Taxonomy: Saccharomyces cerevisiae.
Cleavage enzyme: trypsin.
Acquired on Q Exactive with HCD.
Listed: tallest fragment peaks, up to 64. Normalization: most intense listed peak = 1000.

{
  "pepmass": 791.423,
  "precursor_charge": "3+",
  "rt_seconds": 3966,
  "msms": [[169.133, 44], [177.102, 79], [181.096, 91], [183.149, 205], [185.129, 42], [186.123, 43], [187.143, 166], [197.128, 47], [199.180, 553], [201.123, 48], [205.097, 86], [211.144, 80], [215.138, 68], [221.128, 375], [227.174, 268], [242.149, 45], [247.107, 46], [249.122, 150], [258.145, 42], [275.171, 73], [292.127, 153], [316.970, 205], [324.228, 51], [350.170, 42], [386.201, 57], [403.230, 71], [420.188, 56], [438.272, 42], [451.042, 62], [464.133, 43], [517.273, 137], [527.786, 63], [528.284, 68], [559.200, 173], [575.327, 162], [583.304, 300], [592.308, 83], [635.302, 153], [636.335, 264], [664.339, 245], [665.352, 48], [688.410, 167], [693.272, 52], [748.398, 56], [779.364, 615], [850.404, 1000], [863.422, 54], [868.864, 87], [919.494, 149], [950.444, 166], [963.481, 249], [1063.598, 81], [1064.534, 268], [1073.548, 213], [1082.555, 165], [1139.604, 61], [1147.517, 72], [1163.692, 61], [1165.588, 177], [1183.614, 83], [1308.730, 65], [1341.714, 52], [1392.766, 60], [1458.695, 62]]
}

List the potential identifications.
LLPILNHLSSGYTIADFNQQK (firm)

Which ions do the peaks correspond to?
275.171 is y2, 403.230 is y3, 517.273 is y4, 664.339 is y5, 779.364 is y6, 850.404 is y7, 963.481 is y8, 1064.534 is y9, 1458.695 is y13, 1073.548 is y19^2+, 227.174 is b2, 324.228 is b3, 1308.730 is b12, 258.145 is y2-NH3, 386.201 is y3-NH3, 1392.766 is b13-NH3, 919.494 is b17-H2O^2+, 199.180 is a2, 183.149 is internal-LP-CO, 185.129 is internal-IA, 187.143 is internal-TI-CO, 197.128 is internal-TI-H2O, 201.123 is internal-LS, 211.144 is internal-LP, 215.138 is internal-TI, 438.272 is internal-PILN, 575.327 is internal-PILNH, 688.410 is internal-PILNHL

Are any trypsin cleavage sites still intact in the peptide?
It has none.

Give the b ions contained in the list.
b2, b3 and b12.

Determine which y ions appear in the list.
y2, y3, y4, y5, y6, y7, y8, y9, y13 and y19.

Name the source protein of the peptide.
DNA primase large subunit (PRI2, P20457), residues 287 to 307.